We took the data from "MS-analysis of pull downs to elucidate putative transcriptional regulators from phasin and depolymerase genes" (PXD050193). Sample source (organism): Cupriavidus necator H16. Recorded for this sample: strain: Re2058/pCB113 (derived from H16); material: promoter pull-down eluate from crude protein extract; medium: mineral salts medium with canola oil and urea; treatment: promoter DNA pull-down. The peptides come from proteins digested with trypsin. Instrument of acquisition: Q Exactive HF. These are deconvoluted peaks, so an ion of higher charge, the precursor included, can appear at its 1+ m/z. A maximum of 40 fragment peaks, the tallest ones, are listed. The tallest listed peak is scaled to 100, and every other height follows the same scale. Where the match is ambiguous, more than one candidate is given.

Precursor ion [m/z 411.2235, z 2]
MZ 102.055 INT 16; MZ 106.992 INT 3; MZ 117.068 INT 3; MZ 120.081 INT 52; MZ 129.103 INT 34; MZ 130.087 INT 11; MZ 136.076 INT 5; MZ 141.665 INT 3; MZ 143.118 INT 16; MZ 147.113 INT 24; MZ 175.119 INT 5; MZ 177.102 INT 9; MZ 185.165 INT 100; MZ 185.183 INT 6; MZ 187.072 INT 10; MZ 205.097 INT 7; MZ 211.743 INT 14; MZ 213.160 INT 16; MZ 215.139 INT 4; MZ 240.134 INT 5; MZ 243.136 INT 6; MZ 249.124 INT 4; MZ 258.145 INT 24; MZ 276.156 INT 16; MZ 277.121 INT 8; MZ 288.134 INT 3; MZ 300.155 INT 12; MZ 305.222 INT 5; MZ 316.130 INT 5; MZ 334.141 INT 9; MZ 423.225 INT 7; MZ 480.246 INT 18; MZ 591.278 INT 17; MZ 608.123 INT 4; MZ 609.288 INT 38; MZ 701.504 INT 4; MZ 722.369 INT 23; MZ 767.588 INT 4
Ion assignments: 102.055 imm E, 120.081 imm F, 129.103 y1-H2O, 130.087 y1-NH3, 147.113 y1, 177.102 internal-GF-CO, 185.165 a2, 187.072 internal-EG, 205.097 internal-GF, 213.160 b2, 215.139 internal-LE-CO, 243.136 internal-LE, 249.124 internal-FE-CO, 258.145 y2-H2O, 276.156 y2, 277.121 internal-FE, 300.155 internal-LEG, 316.130 internal-EGF-H2O, 334.141 internal-EGF, 423.225 y3, 480.246 y4, 591.278 y5-H2O, 609.288 y5, 722.369 y6
Hits: {"VLEGFEK": "99%"}
Modified residues: none
Error: -0.8 ppm
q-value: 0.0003
Protein match: Phasin (phaP2, Q7WXD2)
Protein positions: 27-33
Organism: Cupriavidus necator
Order not shown by the fragments: none